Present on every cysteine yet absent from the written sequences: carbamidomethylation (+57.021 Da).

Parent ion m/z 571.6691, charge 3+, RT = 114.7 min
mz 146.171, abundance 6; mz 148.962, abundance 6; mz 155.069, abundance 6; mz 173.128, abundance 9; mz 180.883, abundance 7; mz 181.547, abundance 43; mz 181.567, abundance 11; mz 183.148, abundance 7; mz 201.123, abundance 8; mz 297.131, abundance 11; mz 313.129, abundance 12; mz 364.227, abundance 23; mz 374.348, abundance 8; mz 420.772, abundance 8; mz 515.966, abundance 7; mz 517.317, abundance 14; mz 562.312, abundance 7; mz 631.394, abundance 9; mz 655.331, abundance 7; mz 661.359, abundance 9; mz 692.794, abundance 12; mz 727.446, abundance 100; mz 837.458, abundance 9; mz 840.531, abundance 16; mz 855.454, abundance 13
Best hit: SLSNAISTVLPLTQLR, probability 0.90
Modified residues: none
Chemical formula: C75H133N21O24
Monoisotopic mass: 1711.9832 Da
Bonds covered: 3 of 15
Source protein: Cytoplasmic dynein 1 heavy chain 1 (Dync1h1, Q9JHU4)
Residues: 4574-4589
Precursor neutral mass: 1711.985 Da
Cleavage: one end was not made by the enzyme
Stretches of unproven order: S1-L2, S3-V9, P11-R16
Assigned peaks: {"a2": 173.13, "b2": 201.12, "y6^2+": 364.23, "y7^2+": 420.77, "y6": 727.45, "y7": 840.53, "b9-H2O": 855.45}

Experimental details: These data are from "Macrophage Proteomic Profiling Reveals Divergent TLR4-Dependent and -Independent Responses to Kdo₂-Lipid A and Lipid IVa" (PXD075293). The sample material stems from Mus musculus. Sample details: strain: immortalized bone-marrow-derived macrophages (iBMDM); material: cells; genotype: wild type; treatment: Pam3CSK4 priming then transfected Kdo2-lipid A (double stimulation); time: 6 h priming then 24 h transfection. Proteolysis: trypsin. Run on LTQ Orbitrap Elite, fragmented with HCD.